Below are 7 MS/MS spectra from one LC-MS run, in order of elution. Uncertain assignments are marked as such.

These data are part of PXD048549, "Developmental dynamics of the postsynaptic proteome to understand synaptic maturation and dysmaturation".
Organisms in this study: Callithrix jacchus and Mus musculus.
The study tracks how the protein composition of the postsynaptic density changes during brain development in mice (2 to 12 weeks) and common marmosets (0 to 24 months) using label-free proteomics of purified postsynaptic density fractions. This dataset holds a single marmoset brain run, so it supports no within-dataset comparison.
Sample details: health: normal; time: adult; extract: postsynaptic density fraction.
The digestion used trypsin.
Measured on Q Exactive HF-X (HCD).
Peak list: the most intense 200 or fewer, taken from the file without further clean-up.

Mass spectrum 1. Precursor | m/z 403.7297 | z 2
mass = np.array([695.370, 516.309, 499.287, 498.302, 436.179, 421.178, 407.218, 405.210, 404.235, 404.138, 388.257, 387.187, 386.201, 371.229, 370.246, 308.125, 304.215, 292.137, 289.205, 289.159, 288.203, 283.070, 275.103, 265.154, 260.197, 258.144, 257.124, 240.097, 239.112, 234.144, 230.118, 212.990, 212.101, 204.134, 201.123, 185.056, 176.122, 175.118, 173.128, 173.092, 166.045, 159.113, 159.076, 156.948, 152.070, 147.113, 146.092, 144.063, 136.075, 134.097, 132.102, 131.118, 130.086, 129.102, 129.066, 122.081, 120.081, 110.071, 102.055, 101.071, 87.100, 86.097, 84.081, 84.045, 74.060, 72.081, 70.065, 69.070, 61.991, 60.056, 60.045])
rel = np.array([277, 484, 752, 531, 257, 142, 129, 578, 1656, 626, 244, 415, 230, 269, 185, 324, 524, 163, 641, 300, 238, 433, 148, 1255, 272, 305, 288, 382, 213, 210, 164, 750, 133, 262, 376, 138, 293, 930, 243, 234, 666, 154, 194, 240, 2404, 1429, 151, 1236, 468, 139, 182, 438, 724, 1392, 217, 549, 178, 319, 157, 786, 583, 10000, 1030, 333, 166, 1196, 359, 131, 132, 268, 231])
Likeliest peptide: unidentified
Observed mass: 805.445 Da

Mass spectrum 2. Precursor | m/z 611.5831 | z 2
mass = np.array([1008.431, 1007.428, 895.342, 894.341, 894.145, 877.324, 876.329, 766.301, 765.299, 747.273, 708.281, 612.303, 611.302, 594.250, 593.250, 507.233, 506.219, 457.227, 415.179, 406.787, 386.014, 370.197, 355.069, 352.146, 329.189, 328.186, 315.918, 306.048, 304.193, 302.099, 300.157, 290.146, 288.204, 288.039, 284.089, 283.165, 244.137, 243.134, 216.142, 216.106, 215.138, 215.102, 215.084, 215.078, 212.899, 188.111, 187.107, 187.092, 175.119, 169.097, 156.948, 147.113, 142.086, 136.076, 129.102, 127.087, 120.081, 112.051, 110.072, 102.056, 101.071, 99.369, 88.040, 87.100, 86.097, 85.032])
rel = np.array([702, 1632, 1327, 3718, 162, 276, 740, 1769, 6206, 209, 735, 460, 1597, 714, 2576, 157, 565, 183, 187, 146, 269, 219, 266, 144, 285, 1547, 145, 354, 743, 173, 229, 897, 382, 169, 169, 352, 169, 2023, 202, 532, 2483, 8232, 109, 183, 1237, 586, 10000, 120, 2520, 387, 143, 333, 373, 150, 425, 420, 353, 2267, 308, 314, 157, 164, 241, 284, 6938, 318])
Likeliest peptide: unknown
Observed mass: 1221.152 Da

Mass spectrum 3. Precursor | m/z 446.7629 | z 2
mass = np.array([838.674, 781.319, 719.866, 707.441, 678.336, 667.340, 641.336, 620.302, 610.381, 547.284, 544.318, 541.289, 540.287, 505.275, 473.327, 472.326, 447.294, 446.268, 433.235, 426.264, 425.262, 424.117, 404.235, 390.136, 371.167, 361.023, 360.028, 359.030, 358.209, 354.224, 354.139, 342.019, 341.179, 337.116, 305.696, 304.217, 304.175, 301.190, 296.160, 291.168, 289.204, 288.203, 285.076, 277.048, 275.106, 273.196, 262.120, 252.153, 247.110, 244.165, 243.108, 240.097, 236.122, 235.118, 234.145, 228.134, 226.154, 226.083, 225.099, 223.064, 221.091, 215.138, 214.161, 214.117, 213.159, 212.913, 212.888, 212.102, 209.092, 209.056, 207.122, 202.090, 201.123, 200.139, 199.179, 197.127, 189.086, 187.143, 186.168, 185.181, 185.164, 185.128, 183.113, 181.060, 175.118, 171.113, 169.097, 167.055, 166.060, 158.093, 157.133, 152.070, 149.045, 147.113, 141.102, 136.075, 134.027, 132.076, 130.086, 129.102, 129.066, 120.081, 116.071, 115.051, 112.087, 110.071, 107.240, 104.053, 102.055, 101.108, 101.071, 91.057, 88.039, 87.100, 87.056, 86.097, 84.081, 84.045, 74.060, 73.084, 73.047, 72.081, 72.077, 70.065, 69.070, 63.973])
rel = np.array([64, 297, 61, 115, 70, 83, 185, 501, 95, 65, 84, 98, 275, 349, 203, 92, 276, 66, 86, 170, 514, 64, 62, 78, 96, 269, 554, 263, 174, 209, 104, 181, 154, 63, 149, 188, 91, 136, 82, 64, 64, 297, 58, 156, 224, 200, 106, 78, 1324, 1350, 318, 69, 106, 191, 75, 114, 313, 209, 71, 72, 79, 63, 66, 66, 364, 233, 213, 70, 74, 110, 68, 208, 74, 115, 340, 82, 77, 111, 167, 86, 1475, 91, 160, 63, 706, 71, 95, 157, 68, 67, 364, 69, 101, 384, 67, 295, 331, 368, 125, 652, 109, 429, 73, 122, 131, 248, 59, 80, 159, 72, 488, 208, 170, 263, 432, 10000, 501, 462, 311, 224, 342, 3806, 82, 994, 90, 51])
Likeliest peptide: unassigned
Observed mass: 891.511 Da
A peptide near this m/z would explain some peaks: LC(+58.01)DFNPK, charge 2, m/z 447.71; its peaks: 147.113 -> y1 | 244.165 -> y2 | 275.106 -> b2 | 358.209 -> y3 | 390.136 -> b3 | 505.275 -> y4 | 620.302 -> y5 | 781.319 -> y6

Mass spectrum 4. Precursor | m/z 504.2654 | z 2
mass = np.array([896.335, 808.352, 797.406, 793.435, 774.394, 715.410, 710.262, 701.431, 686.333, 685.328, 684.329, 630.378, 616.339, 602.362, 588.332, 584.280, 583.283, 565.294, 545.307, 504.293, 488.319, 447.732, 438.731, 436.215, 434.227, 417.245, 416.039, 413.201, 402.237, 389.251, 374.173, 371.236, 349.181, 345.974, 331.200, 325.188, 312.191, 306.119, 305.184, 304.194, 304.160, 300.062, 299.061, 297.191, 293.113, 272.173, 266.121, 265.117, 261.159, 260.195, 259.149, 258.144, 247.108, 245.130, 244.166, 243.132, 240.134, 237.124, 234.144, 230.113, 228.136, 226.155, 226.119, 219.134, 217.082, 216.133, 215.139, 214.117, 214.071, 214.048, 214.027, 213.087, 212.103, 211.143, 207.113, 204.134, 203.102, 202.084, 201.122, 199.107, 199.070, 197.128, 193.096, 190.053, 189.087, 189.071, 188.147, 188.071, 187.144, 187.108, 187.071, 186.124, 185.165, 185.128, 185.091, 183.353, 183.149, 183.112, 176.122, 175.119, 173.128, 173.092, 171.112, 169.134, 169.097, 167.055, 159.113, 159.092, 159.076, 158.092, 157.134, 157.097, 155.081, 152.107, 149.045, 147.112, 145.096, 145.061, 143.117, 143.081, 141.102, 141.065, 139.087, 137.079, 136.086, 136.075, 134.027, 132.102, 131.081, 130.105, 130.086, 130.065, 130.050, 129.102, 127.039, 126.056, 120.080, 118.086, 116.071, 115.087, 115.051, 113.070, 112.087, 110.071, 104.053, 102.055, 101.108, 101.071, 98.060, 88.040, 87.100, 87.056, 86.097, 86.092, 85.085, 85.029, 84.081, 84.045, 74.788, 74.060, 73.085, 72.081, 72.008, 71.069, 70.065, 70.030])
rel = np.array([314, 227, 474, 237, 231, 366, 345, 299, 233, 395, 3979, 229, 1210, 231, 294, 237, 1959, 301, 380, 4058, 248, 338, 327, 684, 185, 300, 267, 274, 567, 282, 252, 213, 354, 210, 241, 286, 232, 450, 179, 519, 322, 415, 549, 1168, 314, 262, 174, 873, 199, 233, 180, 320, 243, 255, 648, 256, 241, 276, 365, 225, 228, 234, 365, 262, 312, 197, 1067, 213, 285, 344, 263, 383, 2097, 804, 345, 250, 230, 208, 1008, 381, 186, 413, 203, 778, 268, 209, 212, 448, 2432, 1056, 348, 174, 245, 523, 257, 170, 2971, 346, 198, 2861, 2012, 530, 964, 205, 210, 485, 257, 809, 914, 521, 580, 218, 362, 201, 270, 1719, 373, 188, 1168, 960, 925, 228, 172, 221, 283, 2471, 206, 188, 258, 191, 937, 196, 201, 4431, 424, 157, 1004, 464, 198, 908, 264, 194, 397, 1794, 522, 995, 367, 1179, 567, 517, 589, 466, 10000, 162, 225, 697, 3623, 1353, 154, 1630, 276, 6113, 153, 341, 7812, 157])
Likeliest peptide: EYVAQLER
Confidence: 65%
Competing matches: another sequence or form (confidence 35%)
Observed mass: 1006.516 Da
Assignments: 86.097 -> L/I immonium | 72.081 -> V immonium | 175.119 -> y1 | 136.075 -> Y immonium | 84.045 -> E-H2O immonium | 616.339 -> y5 | 101.071 -> Q immonium | 102.055 -> a1 | 265.117 -> a2 | 87.100 -> L/I immonium isotope | 158.092 -> y1-NH3 | 112.087 -> R-NH3 immonium | 545.307 -> y4 | 715.410 -> y6 | 304.160 -> y2 | 293.113 -> b2 | 417.245 -> y3 | 73.085 -> V immonium isotope | 374.173 -> b3-H2O | 137.079 -> Y immonium isotope | 176.122 -> y1 isotope | 266.121 -> a2 isotope
Likely co-fragmented peptide: GGPITFSSSR, charge 2, m/z 504.76; its peaks: 115.051 -> b2 | 212.103 -> b3 | 325.188 -> b4 | 349.181 -> y3 | 436.215 -> y4 | 583.283 -> y5 | 684.329 -> y6

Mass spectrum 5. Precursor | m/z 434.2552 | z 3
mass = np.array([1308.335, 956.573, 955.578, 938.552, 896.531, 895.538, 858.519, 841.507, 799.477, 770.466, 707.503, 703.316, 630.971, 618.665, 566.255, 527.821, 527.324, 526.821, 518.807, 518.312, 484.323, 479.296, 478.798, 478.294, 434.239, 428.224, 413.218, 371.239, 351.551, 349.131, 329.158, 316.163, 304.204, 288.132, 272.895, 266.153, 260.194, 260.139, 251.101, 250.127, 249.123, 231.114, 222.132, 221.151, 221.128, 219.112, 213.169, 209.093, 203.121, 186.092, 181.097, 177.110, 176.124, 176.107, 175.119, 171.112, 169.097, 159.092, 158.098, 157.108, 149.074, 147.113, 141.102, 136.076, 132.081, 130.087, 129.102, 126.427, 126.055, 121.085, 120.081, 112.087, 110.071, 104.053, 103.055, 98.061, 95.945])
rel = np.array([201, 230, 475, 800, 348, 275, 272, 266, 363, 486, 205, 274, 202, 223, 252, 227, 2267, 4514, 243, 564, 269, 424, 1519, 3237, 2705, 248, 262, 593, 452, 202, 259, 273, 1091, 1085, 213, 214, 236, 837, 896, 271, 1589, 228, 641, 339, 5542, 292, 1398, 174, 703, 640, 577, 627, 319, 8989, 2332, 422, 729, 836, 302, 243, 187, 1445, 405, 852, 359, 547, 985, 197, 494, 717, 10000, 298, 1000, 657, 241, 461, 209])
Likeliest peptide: FTPPAFIRPVR
Confidence: 85%
Competing matches: another sequence or form (confidence 15%)
Observed mass: 1299.744 Da
Assignments: 120.081 -> F immonium | 221.128 -> a2 | 526.821 -> y9++ | 478.294 -> y8++ | 175.119 -> y1 | 527.324 -> y9++ isotope | 249.123 -> b2 | 478.798 -> y8++ isotope | 938.552 -> y8-NH3 | 169.097 -> PA internal | 121.085 -> F immonium isotope | 222.132 -> a2 isotope | 371.239 -> y3 | 518.312 -> y9-NH3++ | 770.466 -> y6-NH3 | 955.578 -> y8 | 351.551 -> y9+++ | 479.296 -> y8++ 2nd isotope | 141.102 -> PA-CO internal | 176.124 -> y1 isotope | 112.087 -> R-NH3 immonium | 219.112 -> AF internal | 316.163 -> PAF internal | 250.127 -> b2 isotope | 841.507 -> y7-NH3 | 413.218 -> PPAF internal | 157.108 -> y1-H2O | 956.573 -> y8 isotope | 231.114 -> b2-H2O | 527.821 -> y9++ 2nd isotope

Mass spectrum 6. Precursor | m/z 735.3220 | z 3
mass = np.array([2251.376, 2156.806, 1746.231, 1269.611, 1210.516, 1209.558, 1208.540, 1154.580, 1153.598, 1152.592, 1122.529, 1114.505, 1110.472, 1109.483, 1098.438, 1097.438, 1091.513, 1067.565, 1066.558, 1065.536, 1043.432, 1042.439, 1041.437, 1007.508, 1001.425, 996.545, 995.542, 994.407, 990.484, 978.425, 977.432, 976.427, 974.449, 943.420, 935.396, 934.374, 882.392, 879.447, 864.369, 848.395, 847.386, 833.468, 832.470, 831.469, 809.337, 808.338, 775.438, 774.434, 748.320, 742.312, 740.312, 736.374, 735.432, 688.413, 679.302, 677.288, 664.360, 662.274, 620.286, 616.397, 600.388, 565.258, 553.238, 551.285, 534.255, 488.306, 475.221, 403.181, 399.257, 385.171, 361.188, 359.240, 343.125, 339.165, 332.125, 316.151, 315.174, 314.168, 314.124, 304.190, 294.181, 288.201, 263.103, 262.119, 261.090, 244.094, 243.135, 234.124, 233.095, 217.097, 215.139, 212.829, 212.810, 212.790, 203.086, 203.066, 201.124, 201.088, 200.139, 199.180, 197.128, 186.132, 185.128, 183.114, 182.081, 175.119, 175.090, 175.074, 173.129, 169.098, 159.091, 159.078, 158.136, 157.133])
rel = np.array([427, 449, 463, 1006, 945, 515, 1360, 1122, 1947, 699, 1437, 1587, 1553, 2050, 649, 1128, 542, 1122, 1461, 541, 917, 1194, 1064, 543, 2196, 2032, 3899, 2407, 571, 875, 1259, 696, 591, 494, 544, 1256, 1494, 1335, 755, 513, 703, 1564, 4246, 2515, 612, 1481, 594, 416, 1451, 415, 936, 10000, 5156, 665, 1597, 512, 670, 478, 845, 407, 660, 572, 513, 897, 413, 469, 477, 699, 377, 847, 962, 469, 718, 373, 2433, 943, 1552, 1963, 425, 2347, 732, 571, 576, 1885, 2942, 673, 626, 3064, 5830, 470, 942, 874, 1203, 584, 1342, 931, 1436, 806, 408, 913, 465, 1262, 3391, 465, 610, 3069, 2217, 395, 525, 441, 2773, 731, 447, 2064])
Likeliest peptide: KTEADMEEYIWENSSSER
Confidence: 90%
Protein match: 28S ribosomal protein S35, mitochondrial isoform 1 (MRPS35, U3E9I9); Residues: 242-259; Observed mass: 2202.944 Da
Assignments: 175.119 -> y1 | 159.091 -> W immonium | 994.407 -> y8 | 679.302 -> y6 | 808.338 -> y7 | 934.374 -> b8 | 1097.438 -> b9 | 1210.516 -> b10 | 403.181 -> b7++ | 976.427 -> y8-H2O | 1098.438 -> b9 isotope | 809.337 -> y7 isotope | 565.258 -> y5 | 662.274 -> y6-NH3

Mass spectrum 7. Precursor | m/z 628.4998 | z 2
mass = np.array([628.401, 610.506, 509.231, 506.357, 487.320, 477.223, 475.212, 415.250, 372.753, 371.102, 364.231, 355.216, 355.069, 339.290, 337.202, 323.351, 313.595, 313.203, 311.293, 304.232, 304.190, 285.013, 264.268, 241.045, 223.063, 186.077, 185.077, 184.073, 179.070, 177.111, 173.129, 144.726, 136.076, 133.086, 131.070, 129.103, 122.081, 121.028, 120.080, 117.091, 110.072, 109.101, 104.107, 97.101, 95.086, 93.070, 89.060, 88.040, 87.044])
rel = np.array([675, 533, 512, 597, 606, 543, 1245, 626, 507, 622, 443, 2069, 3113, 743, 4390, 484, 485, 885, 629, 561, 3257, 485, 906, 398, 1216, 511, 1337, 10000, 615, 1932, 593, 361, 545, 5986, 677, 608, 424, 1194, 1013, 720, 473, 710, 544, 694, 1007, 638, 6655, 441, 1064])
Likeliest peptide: none found
Observed mass: 1254.985 Da